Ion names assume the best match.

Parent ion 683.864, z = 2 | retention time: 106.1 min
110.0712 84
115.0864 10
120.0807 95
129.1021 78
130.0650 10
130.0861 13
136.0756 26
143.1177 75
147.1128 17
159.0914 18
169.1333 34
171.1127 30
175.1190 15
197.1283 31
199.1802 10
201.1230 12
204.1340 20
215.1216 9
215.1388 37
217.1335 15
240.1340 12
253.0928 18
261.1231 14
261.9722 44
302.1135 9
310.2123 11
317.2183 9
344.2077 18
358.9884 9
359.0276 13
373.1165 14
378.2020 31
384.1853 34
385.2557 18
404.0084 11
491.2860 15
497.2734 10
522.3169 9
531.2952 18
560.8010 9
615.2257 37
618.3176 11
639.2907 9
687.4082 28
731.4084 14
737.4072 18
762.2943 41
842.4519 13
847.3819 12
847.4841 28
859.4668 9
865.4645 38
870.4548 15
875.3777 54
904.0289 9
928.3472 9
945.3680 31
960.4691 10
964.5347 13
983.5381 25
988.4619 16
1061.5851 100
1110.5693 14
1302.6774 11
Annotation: 110.0712 (H immonium); 240.1340 (b2-NH3); 384.1853 (y3); 497.2734 (y4); 560.8010 (b9++); 618.3176 (b10++); 870.4548 (b7); 983.5381 (b8); 1110.5693 (y9)
Leading candidate: KQELEEILHDL - more likely than not, 75%

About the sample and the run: The sample was sourced from Bos taurus. The sample: material: rod outer segment membranes. The protein sample was treated with trypsin for digestion. Mass spectrometer: Orbitrap Exploris 480. Fragmentation method: HCD.